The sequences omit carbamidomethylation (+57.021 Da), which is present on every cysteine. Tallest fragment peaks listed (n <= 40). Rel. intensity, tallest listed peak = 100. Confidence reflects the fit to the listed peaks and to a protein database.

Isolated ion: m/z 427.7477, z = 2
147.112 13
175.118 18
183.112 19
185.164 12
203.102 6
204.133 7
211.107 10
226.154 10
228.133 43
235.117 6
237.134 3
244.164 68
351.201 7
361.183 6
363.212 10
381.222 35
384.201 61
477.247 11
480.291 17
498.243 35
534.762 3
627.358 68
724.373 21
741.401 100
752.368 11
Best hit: INFVHPK
How sure: almost certain
Calculated monoisotopic mass: 853.4810 Da
Precursor mass error: -0.2 ppm
Matched intensity: 84%
Cleavages seen: 6 of 6
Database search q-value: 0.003
Annotation: 147.11 -> y1 | 244.16 -> y2 | 381.22 -> y3 | 480.29 -> y4 | 627.36 -> y5 | 741.40 -> y6 | 228.13 -> b2 | 226.15 -> y2-H2O | 363.21 -> y3-H2O | 724.37 -> y6-NH3 | 211.11 -> b2-NH3 | 235.12 -> int. HP | 237.13 -> int. VH | 361.18 -> int. NFV | 384.20 -> int. FVH | 498.24 -> int. NFVH

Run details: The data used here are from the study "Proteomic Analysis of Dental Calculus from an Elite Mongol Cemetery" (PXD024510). The sample: organism: Homo sapiens; material: dental calculus (archaeological); extract: SP3 protein extraction, trypsin digest. Protease used: trypsin. Mass spectrometer used: Q Exactive.